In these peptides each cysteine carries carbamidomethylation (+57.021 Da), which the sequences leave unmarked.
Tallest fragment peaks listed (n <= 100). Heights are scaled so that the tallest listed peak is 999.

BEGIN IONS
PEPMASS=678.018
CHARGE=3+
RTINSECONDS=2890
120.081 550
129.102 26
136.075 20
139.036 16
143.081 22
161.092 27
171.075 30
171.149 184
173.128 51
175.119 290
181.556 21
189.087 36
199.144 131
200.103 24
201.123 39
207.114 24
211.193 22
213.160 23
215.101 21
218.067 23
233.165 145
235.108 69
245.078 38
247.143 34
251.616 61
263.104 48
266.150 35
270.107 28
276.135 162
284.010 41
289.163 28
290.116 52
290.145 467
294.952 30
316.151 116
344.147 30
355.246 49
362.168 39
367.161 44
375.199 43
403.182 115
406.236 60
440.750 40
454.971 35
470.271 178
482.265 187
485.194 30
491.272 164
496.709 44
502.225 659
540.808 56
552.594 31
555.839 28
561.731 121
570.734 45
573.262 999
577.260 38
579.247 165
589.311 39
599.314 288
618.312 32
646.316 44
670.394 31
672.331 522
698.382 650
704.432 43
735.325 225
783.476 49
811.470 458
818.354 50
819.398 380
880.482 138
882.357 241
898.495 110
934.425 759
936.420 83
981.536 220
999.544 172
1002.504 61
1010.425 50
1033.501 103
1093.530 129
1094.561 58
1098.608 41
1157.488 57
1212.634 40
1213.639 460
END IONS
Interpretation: RVVN(+0.98)EVLSTVDFVAPDDR
Conf.: near certain
Close rivals: n/a
Mods: deamidation on N4 | Molecular formula: C88H142N24O31 | Share of listed intensity explained: 77% | Protein match: tRNA-dihydrouridine(20) synthase [NAD(P)+]-like (DUS2, Q9NX74) | Residues: 54-71
Fragment ions: 120.081: b2-NH3++, 161.092: int. ST-CO, 171.075: int. ST-H2O, 171.149: int. VV-CO, 173.128: int. LS-CO, 175.119: y1, 189.087: int. ST, 199.144: int. VV, 201.123: int. LS, 213.160: int. VL, 215.101: int. VN(+0.98), 235.108: int. DF-CO, 245.078: int. N(+0.98)E, 247.143: int. FV, 251.616: y4++, 263.104: int. DF, 290.145: y2, 316.151: int. TVD, 344.147: int. VN(+0.98)E, 355.246: b3, 362.168: int. VDF, 403.182: int. STVD, 406.236: b7++, 440.750: b8-H2O++, 470.271: b4, 485.194: y4-NH3, 491.272: b9-H2O++, 502.225: y4, 540.808: b10-H2O++, 573.262: y5, 599.314: b5, 672.331: y6, 698.382: b6, 783.476: a7, 811.470: b7, 819.398: y7, 880.482: b8-H2O, 898.495: b8, 934.425: y8, 981.536: b9-H2O, 999.544: b9, 1033.501: y9, 1098.608: b10, 1213.639: b11

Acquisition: The biological source of the sample is Homo sapiens. Enzyme used for proteolysis: trypsin. The fragmentation method was HCD.